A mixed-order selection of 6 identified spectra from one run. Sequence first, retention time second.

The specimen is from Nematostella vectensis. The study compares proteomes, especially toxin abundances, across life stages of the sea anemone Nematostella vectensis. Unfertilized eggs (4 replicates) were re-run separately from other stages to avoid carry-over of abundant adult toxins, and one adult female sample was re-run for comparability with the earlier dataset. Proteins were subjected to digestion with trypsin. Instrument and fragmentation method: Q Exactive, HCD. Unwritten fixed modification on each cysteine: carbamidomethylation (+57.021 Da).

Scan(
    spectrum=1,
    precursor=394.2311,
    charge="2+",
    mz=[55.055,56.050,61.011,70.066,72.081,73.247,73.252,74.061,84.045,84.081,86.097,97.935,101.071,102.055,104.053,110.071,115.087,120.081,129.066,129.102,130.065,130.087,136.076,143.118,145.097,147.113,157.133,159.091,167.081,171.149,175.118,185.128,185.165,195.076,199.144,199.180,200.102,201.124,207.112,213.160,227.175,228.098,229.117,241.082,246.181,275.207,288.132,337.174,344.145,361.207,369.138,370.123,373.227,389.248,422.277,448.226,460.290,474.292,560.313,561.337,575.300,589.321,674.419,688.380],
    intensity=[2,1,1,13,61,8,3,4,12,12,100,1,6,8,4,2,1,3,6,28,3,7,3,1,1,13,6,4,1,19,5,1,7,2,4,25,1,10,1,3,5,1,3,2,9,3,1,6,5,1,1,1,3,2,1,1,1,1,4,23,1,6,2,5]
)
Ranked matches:
1. VVDIDVK | 99%
Interpreted peaks:
- immonium V, 72.081
- immonium K-NH3, 84.081
- immonium L/I, 86.097
- y1-H2O, 129.102
- y1-NH3, 130.087
- y1, 147.113
- a2, 171.149
- b2, 199.144
- internal DI-CO, 201.124
- internal DI, 229.117
- y2, 246.181
- internal DID, 344.145
- y3, 361.207
- y4, 474.292
- y5, 589.321
- y6, 688.380
RT: 53.8 min

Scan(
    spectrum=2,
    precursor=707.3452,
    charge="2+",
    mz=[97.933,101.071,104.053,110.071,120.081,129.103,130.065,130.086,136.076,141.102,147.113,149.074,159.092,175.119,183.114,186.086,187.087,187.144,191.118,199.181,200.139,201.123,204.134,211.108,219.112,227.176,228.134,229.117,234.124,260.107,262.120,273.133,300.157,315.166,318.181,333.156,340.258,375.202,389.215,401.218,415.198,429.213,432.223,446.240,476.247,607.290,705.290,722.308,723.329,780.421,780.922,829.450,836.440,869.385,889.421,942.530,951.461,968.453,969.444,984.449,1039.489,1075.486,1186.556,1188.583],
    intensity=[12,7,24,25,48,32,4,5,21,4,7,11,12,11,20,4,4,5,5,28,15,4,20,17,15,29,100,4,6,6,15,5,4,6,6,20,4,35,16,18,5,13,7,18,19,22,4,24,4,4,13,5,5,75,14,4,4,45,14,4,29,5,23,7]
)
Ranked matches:
1. LNFAVFDMSGQGK | 99%
Interpreted peaks:
- immonium Q, 101.071
- immonium M, 104.053
- immonium F, 120.081
- y1-H2O, 129.103
- y1-NH3, 130.086
- y1, 147.113
- internal GQ, 186.086
- internal FA-CO, 191.118
- a2, 200.139
- y2, 204.134
- b2-NH3, 211.108
- internal FA, 219.112
- b2, 228.134
- internal NF-CO, 234.124
- internal NF, 262.120
- y3-NH3, 315.166
- internal FAV, 318.181
- internal NFA, 333.156
- b3, 375.202
- y4, 389.215
- b4-NH3, 429.213
- internal NFAV, 432.223
- b4, 446.240
- y5, 476.247
- y6, 607.290
- y7-NH3, 705.290
- y7, 722.308
- y8, 869.385
- y9, 968.453
- y10, 1039.489
- y11, 1186.556
RT: 105.9 min

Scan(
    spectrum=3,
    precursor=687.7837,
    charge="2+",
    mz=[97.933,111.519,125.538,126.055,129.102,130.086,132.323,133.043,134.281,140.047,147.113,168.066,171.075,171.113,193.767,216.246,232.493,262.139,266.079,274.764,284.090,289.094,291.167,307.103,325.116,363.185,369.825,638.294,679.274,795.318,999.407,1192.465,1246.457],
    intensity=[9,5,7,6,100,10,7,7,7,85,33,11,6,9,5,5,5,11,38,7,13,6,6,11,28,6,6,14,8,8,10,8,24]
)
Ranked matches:
1. KSCGFCNCVDK | 99%
Interpreted peaks:
- y1-H2O, 129.102
- y1-NH3, 130.086
- immonium C(cam), 133.043
- y1, 147.113
- y2, 262.139
- parent-NH3++, 679.274
- y6, 795.318
- y8, 999.407
- y10, 1246.457
RT: 46.7 min

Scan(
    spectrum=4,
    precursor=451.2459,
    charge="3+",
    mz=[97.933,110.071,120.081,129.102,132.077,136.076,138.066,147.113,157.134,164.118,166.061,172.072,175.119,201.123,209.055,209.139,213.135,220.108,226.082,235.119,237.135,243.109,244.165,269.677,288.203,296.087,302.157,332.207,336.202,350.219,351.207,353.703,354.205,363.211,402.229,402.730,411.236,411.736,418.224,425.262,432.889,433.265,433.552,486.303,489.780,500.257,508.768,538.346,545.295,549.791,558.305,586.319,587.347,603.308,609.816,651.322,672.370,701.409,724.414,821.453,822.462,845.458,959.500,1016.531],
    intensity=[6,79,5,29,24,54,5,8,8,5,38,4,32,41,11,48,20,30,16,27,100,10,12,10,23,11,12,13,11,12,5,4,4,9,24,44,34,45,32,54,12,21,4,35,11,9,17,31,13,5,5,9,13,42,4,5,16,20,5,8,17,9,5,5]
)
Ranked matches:
1. VHVGNGSYLHLR | 99%
Interpreted peaks:
- immonium H, 110.071
- immonium Y, 136.076
- internal GN, 172.072
- y1, 175.119
- a2, 209.139
- y3++, 213.135
- b2, 237.135
- y4++, 269.677
- y2, 288.203
- b3, 336.202
- y5++, 351.207
- y11+++, 418.224
- y3, 425.262
- y9-NH3++, 500.257
- y9++, 508.768
- y4, 538.346
- y10-NH3++, 549.791
- y10++, 558.305
- b7, 651.322
- y5, 701.409
- y7, 845.458
- y8, 959.500
- y9, 1016.531
RT: 51.6 min

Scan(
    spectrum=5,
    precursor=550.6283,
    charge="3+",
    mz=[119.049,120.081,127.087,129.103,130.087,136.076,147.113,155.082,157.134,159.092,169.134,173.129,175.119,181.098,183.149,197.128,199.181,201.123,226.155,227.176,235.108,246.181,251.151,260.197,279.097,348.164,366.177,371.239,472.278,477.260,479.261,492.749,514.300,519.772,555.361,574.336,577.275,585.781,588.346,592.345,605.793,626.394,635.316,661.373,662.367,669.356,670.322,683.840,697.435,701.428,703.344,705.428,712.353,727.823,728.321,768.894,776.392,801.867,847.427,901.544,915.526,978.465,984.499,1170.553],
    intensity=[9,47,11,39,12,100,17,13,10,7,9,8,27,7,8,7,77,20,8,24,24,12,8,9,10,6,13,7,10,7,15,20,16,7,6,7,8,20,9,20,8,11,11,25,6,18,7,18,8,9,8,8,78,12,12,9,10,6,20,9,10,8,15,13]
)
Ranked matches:
1. LLGPVGEHADFPIER | 99%
Interpreted peaks:
- immonium F, 120.081
- internal GP-CO, 127.087
- internal GP, 155.082
- internal PV-CO, 169.134
- y1, 175.119
- internal PV, 197.128
- a2, 199.181
- b2, 227.176
- y8++, 492.749
- y4, 514.300
- y10++, 585.781
- y11++, 635.316
- y5, 661.373
- y12++, 683.840
- y13-H2O++, 703.344
- y13++, 712.353
- y14++, 768.894
- y6, 776.392
- y7, 847.427
- y8, 984.499
- y10, 1170.553
RT: 82.3 min

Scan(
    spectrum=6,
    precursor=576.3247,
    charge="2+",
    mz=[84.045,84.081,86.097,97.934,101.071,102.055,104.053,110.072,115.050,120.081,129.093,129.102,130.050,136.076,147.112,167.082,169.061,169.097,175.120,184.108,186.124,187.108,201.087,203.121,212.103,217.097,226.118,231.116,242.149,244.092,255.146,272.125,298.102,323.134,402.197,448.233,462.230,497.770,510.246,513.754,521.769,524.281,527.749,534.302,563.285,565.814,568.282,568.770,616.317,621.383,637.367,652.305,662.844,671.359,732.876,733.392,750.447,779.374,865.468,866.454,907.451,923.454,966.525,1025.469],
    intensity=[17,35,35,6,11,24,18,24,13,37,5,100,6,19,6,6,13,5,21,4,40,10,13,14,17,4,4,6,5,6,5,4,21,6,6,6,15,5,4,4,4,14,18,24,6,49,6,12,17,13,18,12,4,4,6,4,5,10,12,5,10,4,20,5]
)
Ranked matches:
1. GKTDIIFTTR | 99%
Interpreted peaks:
- immonium K-NH3, 84.081
- immonium L/I, 86.097
- immonium F, 120.081
- b2-NH3, 169.097
- y1, 175.120
- b2, 186.124
- b4, 402.197
- y4, 524.281
- y5, 637.367
- y6, 750.447
- y7, 865.468
- y8, 966.525
RT: 55.7 min